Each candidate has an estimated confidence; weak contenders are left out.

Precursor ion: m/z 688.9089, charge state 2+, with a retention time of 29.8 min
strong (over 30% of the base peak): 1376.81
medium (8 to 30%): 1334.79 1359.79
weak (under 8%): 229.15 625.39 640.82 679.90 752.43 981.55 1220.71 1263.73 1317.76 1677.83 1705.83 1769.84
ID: RPRRGEPPLSVL (0.60)
Neutral mass: 1375.803 Da
Marked peaks:
* 1376.81 = prec
* 625.39 = y6
* 679.90 = prec-H2O++
* 1220.71 = y11
* 752.43 = b6

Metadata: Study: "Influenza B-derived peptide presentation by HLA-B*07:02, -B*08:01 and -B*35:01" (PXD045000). The sample was obtained from Homo sapiens. Experimental condition: strain: C1R.B*07:02; material: B-lymphoblastoid cells; genotype: transfected with HLA-B*07:02; treatment: uninfected; extract: HLA class I peptides immunopurified with W6/32 antibody; fraction: pool 1. No protease was added before measurement. MS/MS acquired on Q Exactive.